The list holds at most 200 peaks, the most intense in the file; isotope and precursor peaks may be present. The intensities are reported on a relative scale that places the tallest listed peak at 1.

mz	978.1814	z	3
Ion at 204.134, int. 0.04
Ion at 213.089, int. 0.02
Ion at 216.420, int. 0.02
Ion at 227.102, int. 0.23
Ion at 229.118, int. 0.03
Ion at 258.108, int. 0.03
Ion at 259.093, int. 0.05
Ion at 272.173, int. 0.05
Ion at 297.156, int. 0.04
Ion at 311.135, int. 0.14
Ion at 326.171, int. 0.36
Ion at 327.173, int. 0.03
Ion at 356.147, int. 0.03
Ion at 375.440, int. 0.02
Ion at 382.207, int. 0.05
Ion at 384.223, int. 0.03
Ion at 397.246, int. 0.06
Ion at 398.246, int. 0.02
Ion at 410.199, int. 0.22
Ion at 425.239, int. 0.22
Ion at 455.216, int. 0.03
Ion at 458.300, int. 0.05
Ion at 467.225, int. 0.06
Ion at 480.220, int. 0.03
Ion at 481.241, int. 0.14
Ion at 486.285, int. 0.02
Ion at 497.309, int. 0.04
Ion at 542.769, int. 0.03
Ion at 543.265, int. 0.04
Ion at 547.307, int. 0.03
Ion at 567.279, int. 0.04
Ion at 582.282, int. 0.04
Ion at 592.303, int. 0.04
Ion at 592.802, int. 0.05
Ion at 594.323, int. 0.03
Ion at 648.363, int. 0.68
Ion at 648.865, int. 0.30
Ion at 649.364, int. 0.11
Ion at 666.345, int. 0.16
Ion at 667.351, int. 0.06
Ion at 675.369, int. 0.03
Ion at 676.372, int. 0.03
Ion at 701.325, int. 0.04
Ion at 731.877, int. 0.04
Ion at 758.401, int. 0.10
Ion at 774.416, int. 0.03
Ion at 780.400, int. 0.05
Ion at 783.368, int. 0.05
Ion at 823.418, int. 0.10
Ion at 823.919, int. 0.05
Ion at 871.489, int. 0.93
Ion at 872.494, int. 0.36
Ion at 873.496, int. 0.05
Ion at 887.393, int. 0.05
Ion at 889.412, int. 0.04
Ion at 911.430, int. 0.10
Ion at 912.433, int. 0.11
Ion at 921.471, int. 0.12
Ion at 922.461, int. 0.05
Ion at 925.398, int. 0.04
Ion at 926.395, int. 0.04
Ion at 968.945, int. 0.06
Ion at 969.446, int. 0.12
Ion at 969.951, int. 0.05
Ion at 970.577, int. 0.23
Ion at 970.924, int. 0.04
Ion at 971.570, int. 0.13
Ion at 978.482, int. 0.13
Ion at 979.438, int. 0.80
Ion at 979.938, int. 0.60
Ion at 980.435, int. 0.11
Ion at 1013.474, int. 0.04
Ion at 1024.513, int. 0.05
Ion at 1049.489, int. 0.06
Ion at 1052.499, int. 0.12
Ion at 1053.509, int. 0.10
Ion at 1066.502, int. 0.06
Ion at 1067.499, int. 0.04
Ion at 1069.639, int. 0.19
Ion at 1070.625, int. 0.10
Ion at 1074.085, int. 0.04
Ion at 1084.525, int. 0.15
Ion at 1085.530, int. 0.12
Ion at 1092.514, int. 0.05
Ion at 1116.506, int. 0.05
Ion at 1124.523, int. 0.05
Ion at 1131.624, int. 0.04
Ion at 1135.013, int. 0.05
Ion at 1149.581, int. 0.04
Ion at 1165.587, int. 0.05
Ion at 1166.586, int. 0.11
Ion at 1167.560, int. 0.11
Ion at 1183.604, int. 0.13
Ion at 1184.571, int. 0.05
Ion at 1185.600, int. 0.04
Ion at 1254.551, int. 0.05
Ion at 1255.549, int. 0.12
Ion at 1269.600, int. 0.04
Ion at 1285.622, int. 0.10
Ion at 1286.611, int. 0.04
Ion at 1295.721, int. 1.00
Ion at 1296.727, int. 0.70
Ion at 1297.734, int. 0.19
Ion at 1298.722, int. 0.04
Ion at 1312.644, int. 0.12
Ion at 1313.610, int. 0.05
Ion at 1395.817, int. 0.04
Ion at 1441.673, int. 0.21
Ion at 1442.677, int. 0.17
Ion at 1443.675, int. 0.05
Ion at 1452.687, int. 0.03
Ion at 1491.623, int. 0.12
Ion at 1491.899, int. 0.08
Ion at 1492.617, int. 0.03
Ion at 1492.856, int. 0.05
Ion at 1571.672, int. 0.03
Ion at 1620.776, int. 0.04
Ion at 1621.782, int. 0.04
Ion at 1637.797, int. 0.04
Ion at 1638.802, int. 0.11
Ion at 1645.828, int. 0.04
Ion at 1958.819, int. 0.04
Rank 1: QAALLGNEDTAVEEPVPEVVPVQVETAK
Match probability: 90%
PTMs: none
Matched intensity: 52%
Bond coverage: 13 of 27
Source protein: Bromodomain-containing protein 9 (BRD9, Q9H8M2)
Position in protein: 240-267
Residues whose order the peaks leave open: Q1-L4, G6-D9, P15-V16, P17-E18, P21-V22, V24-K28
Ions assigned:
ion	m/z
y5	547.307
y6	675.369
y8	871.489
y10	1069.639
y12	1295.721
y12++	648.363
b4	384.223
b5	497.309
b9	912.433
b10	1013.474
b11	1084.525
b12	1183.604
b13	1312.644
b14	1441.673
b16	1637.797
b8-NH3	780.400
b11-H2O	1066.502
b12-H2O	1165.587
b12-NH3	1166.586
b16-NH3	1620.776
internal EP	227.102
internal VE	229.118
internal EE	259.093
internal EPV	326.171
internal EEP	356.147
internal VPEV	425.239
internal VEEP	455.216
internal EPV M+1	327.173
y12++ M+1	648.865
y12++ M+2	649.364
y8 M+1	872.494
y8 M+2	873.496
b11-H2O M+1	1067.499
b11 M+1	1085.530
y12 M+1	1296.727
y12 M+2	1297.734
b14 M+1	1442.677
b14 M+2	1443.675
b16-NH3 M+1	1621.782

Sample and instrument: Taxonomy: Homo sapiens. Recorded for this sample: strain: HEK293T; material: cells. Protein digestion was performed with trypsin. Dissociation method: HCD.